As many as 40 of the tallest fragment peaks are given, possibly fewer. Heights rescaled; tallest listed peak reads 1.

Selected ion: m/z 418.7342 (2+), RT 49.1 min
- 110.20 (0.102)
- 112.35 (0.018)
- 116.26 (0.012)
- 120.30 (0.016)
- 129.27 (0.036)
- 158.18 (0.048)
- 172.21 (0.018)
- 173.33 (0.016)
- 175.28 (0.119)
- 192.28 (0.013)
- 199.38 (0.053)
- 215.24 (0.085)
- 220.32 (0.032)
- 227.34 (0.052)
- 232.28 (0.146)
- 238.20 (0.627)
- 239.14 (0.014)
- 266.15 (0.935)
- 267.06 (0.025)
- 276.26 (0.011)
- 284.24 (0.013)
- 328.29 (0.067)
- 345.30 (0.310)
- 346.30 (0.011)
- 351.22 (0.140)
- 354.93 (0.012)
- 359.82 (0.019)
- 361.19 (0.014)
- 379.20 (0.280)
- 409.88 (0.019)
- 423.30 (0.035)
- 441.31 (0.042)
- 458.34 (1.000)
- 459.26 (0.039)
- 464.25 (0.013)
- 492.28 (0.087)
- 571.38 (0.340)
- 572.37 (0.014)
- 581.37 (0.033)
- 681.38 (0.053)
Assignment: TATAIFGR - 0.98
Modified residues: none | Chemical formula: C37H61N11O11 | Monoisotopic mass: 835.4552 Da | Mass error: -1.6 ppm | Intensity explained: 44% | Bonds covered: 4 of 7 | Observed mass: 835.454 Da | Residues whose order the peaks leave open: T1-A4
Peak labels:
- 110.20 (0.102) <?>
- 112.35 (0.018) <?>
- 116.26 (0.012) <?>
- 120.30 (0.016) <?>
- 129.27 (0.036) <?>
- 158.18 (0.048) <y1-NH3>
- 172.21 (0.018) <?>
- 173.33 (0.016) <?>
- 175.28 (0.119) <y1>
- 192.28 (0.013) <?>
- 199.38 (0.053) <?>
- 215.24 (0.085) <y2-NH3>
- 220.32 (0.032) <?>
- 227.34 (0.052) <?>
- 232.28 (0.146) <y2>
- 238.20 (0.627) <?>
- 239.14 (0.014) <?>
- 266.15 (0.935) <?>
- 267.06 (0.025) <?>
- 276.26 (0.011) <?>
- 284.24 (0.013) <?>
- 328.29 (0.067) <?>
- 345.30 (0.310) <b4>
- 346.30 (0.011) <?>
- 351.22 (0.140) <?>
- 354.93 (0.012) <?>
- 359.82 (0.019) <?>
- 361.19 (0.014) <?>
- 379.20 (0.280) <y3>
- 409.88 (0.019) <?>
- 423.30 (0.035) <?>
- 441.31 (0.042) <b5-NH3>
- 458.34 (1.000) <b5>
- 459.26 (0.039) <b5 13C>
- 464.25 (0.013) <?>
- 492.28 (0.087) <y4>
- 571.38 (0.340) <?>
- 572.37 (0.014) <?>
- 581.37 (0.033) <?>
- 681.38 (0.053) <?>

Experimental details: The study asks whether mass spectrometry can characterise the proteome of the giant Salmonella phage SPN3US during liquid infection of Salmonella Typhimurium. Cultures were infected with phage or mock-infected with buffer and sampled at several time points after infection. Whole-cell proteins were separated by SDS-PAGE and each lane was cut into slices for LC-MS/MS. Experimental condition: organism: Salmonella enterica serovar Typhimurium; material: cells; medium: M9CA medium with glucose. Protease: trypsin. Acquired on Orbitrap Fusion Lumos. Fragment masses are of low resolution, good to about 0.5 m/z.